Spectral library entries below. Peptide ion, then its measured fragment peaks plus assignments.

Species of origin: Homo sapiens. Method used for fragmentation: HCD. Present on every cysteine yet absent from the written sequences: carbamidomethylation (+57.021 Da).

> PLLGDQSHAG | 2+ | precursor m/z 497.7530
110.072:21.19 = H immonium
120.081:11.40
129.103:11.56
130.087:3.92
136.076:4.26
143.118:2.02
147.114:4.47
175.120:10.50
183.150:100.00 = a2
192.077:3.12
199.181:3.36
204.136:4.81
209.104:14.60 = int(HA)
211.145:53.32 = b2
217.135:2.20
223.156:2.88
225.099:6.86 = int(SH)
242.151:2.35
244.165:2.65
245.131:2.24
246.182:3.90
249.099:2.59
251.151:4.99
267.110:3.88
284.136:19.04 = y3
296.136:2.38 = int(SHA)
324.230:3.88 = b3
328.154:2.06
336.130:3.28
353.154:3.34 = y4-18
361.183:2.86
362.184:4.42
371.169:7.40 = y4
401.215:4.46
407.170:2.23
410.721:3.30
461.817:2.18
478.827:2.18
479.205:2.23
481.218:4.93 = y5-18
482.201:4.75 = y5-17
507.197:4.39
525.209:6.09
568.250:2.78
578.236:2.16
579.223:2.19
596.245:12.28 = y6-18
610.295:7.21
614.257:3.35 = y6
620.282:6.67
621.276:3.29
638.291:11.16
653.287:3.87
671.278:22.80 = y7
681.334:6.22
691.325:3.97
692.309:2.57
709.329:17.88
751.376:2.31
752.362:6.59
766.354:2.44 = y8-18
784.362:35.03 = y8
822.417:2.25
897.447:7.95 = y9
P(correct): 0.99

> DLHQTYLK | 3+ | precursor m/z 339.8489
110.072:34.79 = H immonium
119.049:5.85
120.081:4.21
129.102:60.89 = y1-18
130.086:43.68 = y1-17
136.076:100.00 = Y immonium
141.102:10.82
147.113:73.39 = y1
159.113:14.42
166.086:4.95
175.119:4.63
183.113:6.95
201.123:60.16 = a2
202.086:4.50
225.122:4.35
225.141:4.69
234.123:6.84
242.186:10.36 = y2-18
245.623:4.01
246.645:6.13
249.160:9.45
251.150:17.38 = int(LH)
260.197:59.62 = y2
261.134:5.53
266.125:14.55 = int(HQ)
275.139:6.53
284.148:5.42
294.181:4.47
303.147:6.30
304.140:7.89
305.138:4.24
306.156:9.86
308.163:7.29
322.152:4.46
331.140:12.85
348.164:9.25 = b3-18
349.162:4.67 = int(HQT-18)
366.178:11.68 = b3
367.171:6.13 = int(HQT)
377.697:25.10
386.211:9.60 = y6-18(2+)
395.216:40.70 = y6(2+)
423.260:26.05 = y3
443.241:3.93 = y7-17(2+)
451.760:8.24 = y7(2+)
459.268:6.06
492.283:11.20
494.236:5.23 = b4
512.224:4.76
518.231:7.73
524.310:6.28 = y4
530.235:5.73 = int(HQTY)
535.261:4.41
543.222:5.42
560.247:6.68
577.274:6.27 = b5-18
578.264:3.93
595.283:5.83 = b5
608.286:4.38
625.307:4.70
634.355:4.29 = y5-18
635.352:6.94
643.319:6.04
652.367:11.98 = y5
P(correct): 0.99

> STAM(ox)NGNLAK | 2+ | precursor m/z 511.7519
110.072:5.77
112.924:4.63
116.071:56.69
129.102:41.26 = y1-18
130.087:21.08 = y1-17
138.055:35.82
143.082:52.78
145.097:22.08 = int(TA-28)
147.113:48.24 = y1
153.066:6.59
154.348:4.16
155.082:5.80 = int(TA-18)
161.092:71.88 = a2
162.274:4.47
171.076:65.33 = b2-18
173.093:7.91 = int(TA)
185.480:4.52
189.087:50.63 = b2
192.518:5.19
202.053:10.96
218.150:40.53 = y2
219.080:10.53 = int(AM(ox))
242.113:44.78 = b3-18
260.124:9.87 = b3
331.233:7.26 = y3
350.191:4.77 = y7-64(2+)
369.414:5.04
382.193:11.36 = y7(2+)
385.712:20.70 = y8-64(2+)
417.710:22.74 = y8(2+)
445.281:6.82 = y4
470.748:5.85
471.243:5.37
488.244:6.01
502.301:34.52 = y5
502.747:6.29 = precursor-18(2+)
505.572:6.27
539.665:6.74
599.311:8.02 = y6-17
616.341:100.00 = y6
699.376:28.71 = y7-64
707.330:6.80
763.376:68.26 = y7
770.416:55.22 = y8-64
834.413:74.90 = y8
P(correct): 0.99

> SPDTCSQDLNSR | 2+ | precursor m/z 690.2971
101.071:5.95 = Q immonium
110.072:20.30
112.087:6.62 = R-17 immonium
115.086:4.34
120.081:5.17
129.102:38.37
129.112:4.79 = R immonium
133.043:9.21 = C(cam) immonium
136.075:7.92
147.113:7.03
157.097:72.01 = a2
175.119:37.68 = y1
185.092:54.60 = b2
193.097:5.09
199.071:7.62 = int(DT-18)
213.087:41.53 = int(PD)
217.080:5.48 = int(DT)
230.115:5.24
240.136:4.44
251.150:7.00
262.149:9.63 = y2
272.173:5.34
282.108:28.08 = b3-18
300.119:66.99 = b3
314.135:7.82 = int(PDT)
344.554:5.35
365.142:5.47
373.174:7.01 = a4
376.193:29.35 = y3
383.154:18.92 = b4-18
401.168:24.02 = b4
458.333:5.42
489.276:44.39 = y4
493.193:6.93
553.736:5.85
574.775:5.83
604.306:37.11 = y5
632.287:25.79
637.771:9.42 = y11-18(2+)
638.273:17.87 = y11-17(2+)
642.841:6.02
646.777:29.33 = y11(2+)
658.879:10.43
659.378:21.06
672.782:6.38
681.291:26.95 = precursor-18(2+)
692.357:9.07
715.333:6.09 = y6-17
732.356:26.82 = y6
780.346:5.35
819.394:100.00 = y7
820.388:29.75
979.428:74.90 = y8
1080.471:47.41 = y9
1081.460:26.07
1082.482:9.70
1195.506:44.44 = y10
1196.483:25.92
P(correct): 0.99

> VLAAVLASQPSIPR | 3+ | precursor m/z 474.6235
120.081:4.04
129.103:2.93
136.076:4.77
143.118:2.35
159.092:3.11
170.061:3.00
175.120:6.12 = y1
185.130:3.82 = int(LA)
185.166:23.29 = a2
197.129:2.64
198.088:2.18 = int(SQ-18)
200.140:7.81
201.124:2.22 = int(SI)
213.160:15.73 = b2
216.099:5.28 = int(SQ)
241.134:2.80
242.151:11.98 = int(AAV)
254.153:2.28
255.146:10.17 = y2-17
256.168:4.67 = int(LAA)
258.161:2.83
272.173:13.44 = y2
280.168:2.67
284.198:10.44 = b3
285.174:15.28 = y5(2+)
310.214:2.36
313.188:2.27
327.204:2.75
327.240:4.42 = a4
340.199:3.47 = y6-18(2+)
341.220:3.41
354.225:2.36
355.235:15.43 = b4
385.256:4.17 = y3
424.256:2.96
426.271:4.44
426.313:2.54
446.301:2.20
453.729:2.40
454.305:12.87 = b5
464.960:3.97
468.320:4.60
472.290:15.19 = y4
510.270:4.88
525.341:3.04
539.352:3.40
551.332:4.99 = y5-18
552.319:4.18 = y5-17
559.384:2.16
567.393:8.71 = b6
567.782:6.79
569.343:100.00 = y5
617.316:2.17
618.318:2.43
638.423:2.31 = b7
680.375:6.13 = y6-17
697.401:4.02 = y6
722.446:7.73
767.410:3.61 = y7-17
784.433:7.97 = y7
837.454:2.46 = y8-18
838.448:2.28 = y8-17
855.468:9.01 = y8
968.556:5.94 = y9
P(correct): 0.99